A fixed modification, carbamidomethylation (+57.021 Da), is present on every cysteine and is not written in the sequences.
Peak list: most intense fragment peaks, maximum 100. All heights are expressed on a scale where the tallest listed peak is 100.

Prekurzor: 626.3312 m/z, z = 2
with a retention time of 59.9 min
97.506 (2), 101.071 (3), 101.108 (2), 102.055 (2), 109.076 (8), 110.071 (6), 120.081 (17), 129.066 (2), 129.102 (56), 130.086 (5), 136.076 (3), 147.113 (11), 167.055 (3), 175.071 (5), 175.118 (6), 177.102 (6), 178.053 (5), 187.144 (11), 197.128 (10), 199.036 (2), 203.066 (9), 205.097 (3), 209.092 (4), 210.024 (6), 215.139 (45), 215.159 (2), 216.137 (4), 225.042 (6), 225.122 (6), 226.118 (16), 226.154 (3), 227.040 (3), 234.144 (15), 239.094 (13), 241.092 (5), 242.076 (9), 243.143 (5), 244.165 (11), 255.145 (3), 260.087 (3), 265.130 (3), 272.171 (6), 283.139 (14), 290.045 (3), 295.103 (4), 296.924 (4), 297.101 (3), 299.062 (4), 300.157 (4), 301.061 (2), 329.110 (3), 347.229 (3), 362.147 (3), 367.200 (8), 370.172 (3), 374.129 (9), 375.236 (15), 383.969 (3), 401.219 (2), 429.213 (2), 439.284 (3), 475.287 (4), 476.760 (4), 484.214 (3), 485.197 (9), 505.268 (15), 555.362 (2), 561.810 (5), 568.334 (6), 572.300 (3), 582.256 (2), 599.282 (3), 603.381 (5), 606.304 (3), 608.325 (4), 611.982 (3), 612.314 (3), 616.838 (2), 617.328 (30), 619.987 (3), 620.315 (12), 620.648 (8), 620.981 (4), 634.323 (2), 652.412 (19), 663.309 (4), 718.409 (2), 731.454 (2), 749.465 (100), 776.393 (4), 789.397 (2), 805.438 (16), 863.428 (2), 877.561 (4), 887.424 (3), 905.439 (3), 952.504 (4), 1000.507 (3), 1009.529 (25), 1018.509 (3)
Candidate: EIGFSDKQISK [very high, 99%]
PTMs: none
Molecular formula: C55H90N14O19
Explained intensity: 39%
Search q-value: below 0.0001
Peak labels: 129.102 [y1-H2O] | 215.139 [a2] | 617.328 [precursor-H2O 2+] | 1009.529 [y9] | 120.081 [immonium F] | 805.438 [y7] | 505.268 [y9 2+] | 234.144 [y2] | 147.113 [y1] | 225.122 [b2-H2O] | 561.810 [y10 2+] | 130.086 [y1-NH3] | 603.381 [y5] | 216.137 [y2-H2O] | 300.157 [b3] | 476.760 [y8 2+] | 475.287 [y4] | 952.504 [y8] | 887.424 [b8-H2O] | 101.071 [immonium Q] | 1000.507 [b9-H2O] | 347.229 [y3] | 905.439 [b8] | 1018.509 [b9] | 718.409 [y6] | 429.213 [b4-H2O] | 102.055 [a1] | 101.108 [immonium K]

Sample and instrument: Organisms in this study: Homo sapiens and Mus musculus. Digested with trypsin. Which instrument? Q Exactive.